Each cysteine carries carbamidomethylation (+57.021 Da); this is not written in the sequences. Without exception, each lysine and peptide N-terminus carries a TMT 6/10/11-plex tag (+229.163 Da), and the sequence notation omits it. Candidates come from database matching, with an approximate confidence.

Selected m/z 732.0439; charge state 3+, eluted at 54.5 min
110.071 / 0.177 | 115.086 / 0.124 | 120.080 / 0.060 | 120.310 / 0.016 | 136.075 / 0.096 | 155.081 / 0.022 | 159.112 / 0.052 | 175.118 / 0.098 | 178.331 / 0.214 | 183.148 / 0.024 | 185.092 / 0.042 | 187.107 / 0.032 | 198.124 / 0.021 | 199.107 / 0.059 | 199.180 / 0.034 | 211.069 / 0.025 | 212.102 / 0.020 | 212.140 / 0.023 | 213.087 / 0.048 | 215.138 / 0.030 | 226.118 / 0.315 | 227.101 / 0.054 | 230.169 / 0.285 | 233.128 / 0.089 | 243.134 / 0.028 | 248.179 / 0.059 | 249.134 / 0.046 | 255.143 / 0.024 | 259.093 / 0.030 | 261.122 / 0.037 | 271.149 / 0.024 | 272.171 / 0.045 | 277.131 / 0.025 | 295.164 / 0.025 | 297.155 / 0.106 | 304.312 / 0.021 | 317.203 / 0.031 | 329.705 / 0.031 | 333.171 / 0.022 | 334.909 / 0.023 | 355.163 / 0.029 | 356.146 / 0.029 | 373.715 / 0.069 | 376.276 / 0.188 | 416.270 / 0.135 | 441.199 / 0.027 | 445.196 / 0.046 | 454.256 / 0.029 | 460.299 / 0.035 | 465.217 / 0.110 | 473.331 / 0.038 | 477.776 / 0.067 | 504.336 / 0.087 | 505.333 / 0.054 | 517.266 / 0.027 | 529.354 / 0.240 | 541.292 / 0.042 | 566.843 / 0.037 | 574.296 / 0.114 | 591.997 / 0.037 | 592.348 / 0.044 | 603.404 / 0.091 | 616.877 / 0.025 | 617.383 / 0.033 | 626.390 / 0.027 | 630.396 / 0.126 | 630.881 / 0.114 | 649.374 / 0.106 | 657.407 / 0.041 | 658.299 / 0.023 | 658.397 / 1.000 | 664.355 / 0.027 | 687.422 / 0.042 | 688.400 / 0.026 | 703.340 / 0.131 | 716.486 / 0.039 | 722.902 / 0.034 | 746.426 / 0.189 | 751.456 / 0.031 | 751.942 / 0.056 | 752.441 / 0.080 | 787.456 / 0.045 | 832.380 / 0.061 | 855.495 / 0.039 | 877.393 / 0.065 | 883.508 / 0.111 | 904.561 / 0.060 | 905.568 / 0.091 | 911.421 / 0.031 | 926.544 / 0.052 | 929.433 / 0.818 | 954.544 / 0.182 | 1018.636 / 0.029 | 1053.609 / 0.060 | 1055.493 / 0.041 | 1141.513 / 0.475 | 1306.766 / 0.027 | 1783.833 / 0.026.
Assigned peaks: 175.118 -> y1 +R | 272.171 -> y2 +P | 517.266 -> y5 +SSA | 574.296 -> y6 +G | 703.340 -> y7 +E | 832.380 -> y8 +E | 929.433 -> y9 +P | 465.217 -> y9 2+ | 1141.513 -> y11 +PD | 317.203 -> b1 +S | 416.270 -> b2 +V | 529.354 -> b3 +L | 658.397 -> b4 +E | 883.508 -> b6 +PQ | 954.544 -> b7 +A | 1053.609 -> b8 +V | 255.143 -> y2-NH3 | 911.421 -> y9-H2O | 926.544 -> a7 | 185.092 -> PD-CO internal | 198.124 -> PQ-CO internal | 199.107 -> EP-CO internal | 213.087 -> PD internal | 215.138 -> LE-CO internal | 226.118 -> PQ internal | 227.101 -> EP internal | 243.134 -> LE internal | 259.093 -> EE internal | 297.155 -> PQA internal | 355.163 -> EPQ internal | 356.146 -> PEE internal | 230.169 -> tag ion
Assignment: SVLEPQAVPDPEEGSSAPR (firm)
Modifications: only the fixed ones; Monoisotopic mass: 2193.1116 Da; Intensity explained: 57%; Backbone bonds with an ion: 14 of 18; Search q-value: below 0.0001; From protein: Centrosomal AT-AC splicing factor (CENATAC, Q86UT8); Residues: 168-186; Species: Homo sapiens; Neutral mass: 2193.110 Da; Residues whose order the peaks leave open: P5-Q6, P9-D10, S15-A17

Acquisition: Origin (species): Homo sapiens. Recorded for this sample: material: cultured cells. Digestion enzyme: trypsin. Spectra were recorded on Orbitrap Fusion Lumos using HCD fragmentation.